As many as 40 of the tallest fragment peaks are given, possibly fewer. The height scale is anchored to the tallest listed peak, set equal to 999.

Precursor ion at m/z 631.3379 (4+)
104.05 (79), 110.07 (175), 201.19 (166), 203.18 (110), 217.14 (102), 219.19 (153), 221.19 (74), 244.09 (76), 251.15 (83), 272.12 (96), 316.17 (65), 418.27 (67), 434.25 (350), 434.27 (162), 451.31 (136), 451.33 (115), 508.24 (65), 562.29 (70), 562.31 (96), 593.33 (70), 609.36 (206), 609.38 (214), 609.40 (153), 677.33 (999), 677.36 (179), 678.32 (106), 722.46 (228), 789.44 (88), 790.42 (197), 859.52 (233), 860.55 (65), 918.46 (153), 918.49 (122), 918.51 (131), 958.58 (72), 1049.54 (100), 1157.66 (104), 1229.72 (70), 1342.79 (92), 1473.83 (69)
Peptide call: (itraq8)-EQDIQMMLAAEVHLGTK(itraq8), very strong
Precursor mass error: -10.7 ppm
Matched intensity: 59%
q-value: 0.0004
Measured neutral mass: 2521.322 Da
Residues the ladder does not order: A9-E11, G15-T16
Peaks accounted for: 104.05 Imm-M, 110.07 Imm-H, 251.15 int. HL, 272.12 int. AAE, 316.17 int. MLA, 434.25 b1, 451.31 y1, 562.31 b2, 609.38 y3, 677.33 b3, 722.46 y4, 790.42 b4, 859.52 y5, 918.49 b5, 958.58 y6, 1049.54 b6, 1229.72 y9, 1342.79 y10, 1473.83 y11

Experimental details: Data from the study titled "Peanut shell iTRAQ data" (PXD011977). This one is from Arachis hypogaea. Recorded for this sample: run type: fraction series; material: shell; extract: high-pH reversed-phase peptide fraction; itraq channels: mixed treatment conditions. The enzyme used for digestion was trypsin. Which instrument? TripleTOF 5600.